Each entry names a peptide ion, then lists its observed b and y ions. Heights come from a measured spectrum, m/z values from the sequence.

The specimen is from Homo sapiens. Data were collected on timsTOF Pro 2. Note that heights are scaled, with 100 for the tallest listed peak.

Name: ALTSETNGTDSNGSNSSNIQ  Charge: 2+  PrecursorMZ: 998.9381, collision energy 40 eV
260.160,100% = y2
286.176,53% = b3
374.203,21% = y3
461.235,20% = y4
502.251,27% = b5
548.267,44% = y5
603.298,45% = b6
662.310,45% = y6
717.341,50% = b7
749.342,40% = y7
774.363,43% = b8
806.364,12% = y8
875.411,37% = b9
920.407,40% = y9
990.437,6% = b10
1007.439,29% = y10
1077.469,39% = b11
1122.466,69% = y11
1191.512,6% = b12
1248.534,15% = b13
1280.535,49% = y13
1335.566,31% = b14
1394.578,25% = y14
1449.609,27% = b15
1495.625,26% = y15

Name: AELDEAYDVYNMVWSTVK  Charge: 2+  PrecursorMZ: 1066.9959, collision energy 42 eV
201.087,100% = b2
314.171,51% = b3
347.229,35% = y3
429.198,41% = b4
434.261,54% = y4
558.241,25% = b5
620.340,50% = y5
629.278,77% = b6
719.409,40% = y6
792.341,36% = b7
850.449,29% = y7
907.368,69% = b8
964.492,32% = y8
1006.436,29% = b9
1127.555,24% = y9
1169.500,6% = b10
1226.624,22% = y10
1341.651,36% = y11
1504.714,21% = y12
1513.651,16% = b13
1575.751,15% = y13

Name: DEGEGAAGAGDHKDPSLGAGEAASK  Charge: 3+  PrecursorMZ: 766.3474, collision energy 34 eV
245.077,100% = b2
305.182,27% = y3
376.219,26% = y4
431.141,48% = b4
488.162,28% = b5
494.259,34% = y11++
505.262,48% = y5
559.199,54% = b6
562.283,51% = y6
630.237,42% = b7
633.320,23% = y7
687.258,39% = b8
690.342,30% = y8
741.863,54% = y15++
758.295,29% = b9
805.892,63% = y17++
834.403,44% = y18++
869.921,44% = y19++
890.458,24% = y10
905.440,34% = y20++
933.951,32% = y21++
987.511,32% = y11
1026.983,41% = y23++
1075.965,38% = b24++